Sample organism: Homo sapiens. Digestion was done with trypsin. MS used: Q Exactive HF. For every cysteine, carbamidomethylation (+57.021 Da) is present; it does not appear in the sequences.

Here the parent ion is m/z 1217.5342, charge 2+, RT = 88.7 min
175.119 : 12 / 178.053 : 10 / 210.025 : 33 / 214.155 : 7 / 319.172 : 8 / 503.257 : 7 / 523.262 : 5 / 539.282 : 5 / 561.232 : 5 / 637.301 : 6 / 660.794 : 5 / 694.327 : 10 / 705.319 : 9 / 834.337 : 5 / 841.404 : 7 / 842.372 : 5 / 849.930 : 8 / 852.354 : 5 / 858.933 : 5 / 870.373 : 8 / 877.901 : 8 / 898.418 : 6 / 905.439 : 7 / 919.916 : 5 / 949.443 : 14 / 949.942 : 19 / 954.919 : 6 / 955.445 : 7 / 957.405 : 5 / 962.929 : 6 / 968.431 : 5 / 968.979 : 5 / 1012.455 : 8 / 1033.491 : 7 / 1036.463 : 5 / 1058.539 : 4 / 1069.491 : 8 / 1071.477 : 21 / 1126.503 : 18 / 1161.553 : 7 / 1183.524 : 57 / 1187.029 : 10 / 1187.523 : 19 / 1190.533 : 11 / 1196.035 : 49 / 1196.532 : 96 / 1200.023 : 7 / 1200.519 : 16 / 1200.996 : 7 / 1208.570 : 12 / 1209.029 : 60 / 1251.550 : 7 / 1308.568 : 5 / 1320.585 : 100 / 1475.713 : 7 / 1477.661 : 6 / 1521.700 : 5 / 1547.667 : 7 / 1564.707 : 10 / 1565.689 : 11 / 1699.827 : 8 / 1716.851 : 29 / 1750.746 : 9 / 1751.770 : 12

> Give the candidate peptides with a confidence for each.
1. STSSFSCLSR[Deamidated]HGGGGGGFGGGGFGSR - 90%

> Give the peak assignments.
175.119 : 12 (y1) / 178.053 : 10 (unassigned) / 210.025 : 33 (unassigned) / 214.155 : 7 (unassigned) / 319.172 : 8 (y3) / 503.257 : 7 (unassigned) / 523.262 : 5 (y5) / 539.282 : 5 (unassigned) / 561.232 : 5 (unassigned) / 637.301 : 6 (y7) / 660.794 : 5 (y16(2+)) / 694.327 : 10 (y8) / 705.319 : 9 (unassigned) / 834.337 : 5 (unassigned) / 841.404 : 7 (y9) / 842.372 : 5 (a8) / 849.930 : 8 (unassigned) / 852.354 : 5 (b8-18) / 858.933 : 5 (unassigned) / 870.373 : 8 (b8) / 877.901 : 8 (unassigned) / 898.418 : 6 (y10) / 905.439 : 7 (unassigned) / 919.916 : 5 (unassigned) / 949.443 : 14 (unassigned) / 949.942 : 19 (unassigned) / 954.919 : 6 (unassigned) / 955.445 : 7 (y11) / 957.405 : 5 (b9) / 962.929 : 6 (y21(2+)) / 968.431 : 5 (unassigned) / 968.979 : 5 (unassigned) / 1012.455 : 8 (y12) / 1033.491 : 7 (unassigned) / 1036.463 : 5 (y22(2+)) / 1058.539 : 4 (unassigned) / 1069.491 : 8 (y13) / 1071.477 : 21 (y23-17(2+)) / 1126.503 : 18 (y14) / 1161.553 : 7 (unassigned) / 1183.524 : 57 (y15) / 1187.029 : 10 (unassigned) / 1187.523 : 19 (unassigned) / 1190.533 : 11 (unassigned) / 1196.035 : 49 (unassigned) / 1196.532 : 96 (unassigned) / 1200.023 : 7 (unassigned) / 1200.519 : 16 (unassigned) / 1200.996 : 7 (unassigned) / 1208.570 : 12 (unassigned) / 1209.029 : 60 (precursor-17(2+)) / 1251.550 : 7 (b11) / 1308.568 : 5 (b12) / 1320.585 : 100 (y16) / 1475.713 : 7 (unassigned) / 1477.661 : 6 (y17) / 1521.700 : 5 (unassigned) / 1547.667 : 7 (y18-17) / 1564.707 : 10 (y18) / 1565.689 : 11 (unassigned) / 1699.827 : 8 (unassigned) / 1716.851 : 29 (unassigned) / 1750.746 : 9 (unassigned) / 1751.770 : 12 (unassigned)

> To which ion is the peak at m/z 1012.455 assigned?
m/z 1012.455 is assigned as y12, that is, the last 12 residues (GGGFGGGGFGSR), charge 1+.

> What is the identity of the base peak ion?
Ion: y16. m/z: 1320.585. Corresponds to the last 16 residues (HGGGGGGFGGGGFGSR), charge 1+.

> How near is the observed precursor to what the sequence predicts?
The mass error is +0.9 ppm, as the calculated m/z is 1217.5331.

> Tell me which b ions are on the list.
b8, b9, b11 and b12.